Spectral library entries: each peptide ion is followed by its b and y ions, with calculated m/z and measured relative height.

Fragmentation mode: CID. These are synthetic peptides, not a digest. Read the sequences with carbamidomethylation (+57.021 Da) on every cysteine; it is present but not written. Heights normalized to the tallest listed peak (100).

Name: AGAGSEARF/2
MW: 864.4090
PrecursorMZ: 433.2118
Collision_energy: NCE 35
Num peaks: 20
129.066 9 b2+
166.086 18 y1+
200.103 26 b3+
257.124 19 b4+
305.153 4 y5++
322.187 16 y2+
333.664 10 y6++
344.156 15 b5+
350.672 23 b8++
369.182 63 y7++
393.224 56 y3+
397.693 29 y8++
473.199 12 b6+
522.267 62 y4+
544.236 5 b7+
609.299 59 y5+
666.321 100 y6+
700.337 33 b8+
737.358 25 y7+
794.379 8 y8+

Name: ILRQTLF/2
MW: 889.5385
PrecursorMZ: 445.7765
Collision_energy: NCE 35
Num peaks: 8
166.086 100 y1+
279.170 17 y2+
306.695 17 b5++
363.237 67 b6++
389.235 33 y6++
511.335 17 b4+
612.383 17 b5+
725.467 50 b6+

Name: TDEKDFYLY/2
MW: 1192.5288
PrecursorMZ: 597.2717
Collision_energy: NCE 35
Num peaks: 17
182.081 25 y1+
217.082 6 b2+
295.165 23 y2+
346.124 3 b3+
424.713 1 y6++
450.193 8 b7++
458.229 6 y3+
474.219 3 b4+
489.234 2 y7++
506.735 46 b8++
589.246 25 b5+
720.324 1 y5+
736.315 11 b6+
848.419 5 y6+
899.378 53 b7+
977.461 13 y7+
1012.462 100 b8+